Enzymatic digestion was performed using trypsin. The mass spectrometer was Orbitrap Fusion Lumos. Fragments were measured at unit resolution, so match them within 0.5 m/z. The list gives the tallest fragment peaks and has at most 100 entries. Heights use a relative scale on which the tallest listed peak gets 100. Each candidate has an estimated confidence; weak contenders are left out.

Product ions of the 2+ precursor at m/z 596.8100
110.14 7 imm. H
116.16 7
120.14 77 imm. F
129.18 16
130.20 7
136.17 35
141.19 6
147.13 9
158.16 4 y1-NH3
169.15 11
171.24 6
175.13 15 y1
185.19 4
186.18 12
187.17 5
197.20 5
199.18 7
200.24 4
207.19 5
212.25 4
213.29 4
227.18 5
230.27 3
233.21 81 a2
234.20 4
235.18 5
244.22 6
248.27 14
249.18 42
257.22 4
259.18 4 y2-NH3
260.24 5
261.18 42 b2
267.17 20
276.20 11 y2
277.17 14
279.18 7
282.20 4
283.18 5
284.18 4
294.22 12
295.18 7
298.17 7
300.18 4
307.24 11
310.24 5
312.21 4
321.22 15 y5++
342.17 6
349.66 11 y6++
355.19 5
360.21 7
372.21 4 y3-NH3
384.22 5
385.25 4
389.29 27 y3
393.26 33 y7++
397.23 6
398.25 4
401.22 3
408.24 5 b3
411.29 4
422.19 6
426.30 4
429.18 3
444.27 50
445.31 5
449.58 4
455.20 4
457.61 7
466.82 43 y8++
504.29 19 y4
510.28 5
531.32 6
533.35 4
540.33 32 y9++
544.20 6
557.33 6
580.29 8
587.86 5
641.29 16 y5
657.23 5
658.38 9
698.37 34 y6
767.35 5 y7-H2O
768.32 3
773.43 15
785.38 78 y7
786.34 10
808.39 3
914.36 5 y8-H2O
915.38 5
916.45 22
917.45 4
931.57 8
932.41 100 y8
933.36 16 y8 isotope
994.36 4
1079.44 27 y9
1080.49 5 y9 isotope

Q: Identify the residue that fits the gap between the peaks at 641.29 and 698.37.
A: For a gap of 57.08, the match is glycine (G), with residue mass 57.02.

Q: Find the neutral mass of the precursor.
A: Using (m/z − 1.00728) × 2, the mass is 1191.605 Da.

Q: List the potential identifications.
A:
* IFFSGHDITR, firm, 99%

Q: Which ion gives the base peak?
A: Assignment for m/z 932.41: y8, i.e. the last 8 residues (FSGHDITR), charge 1+.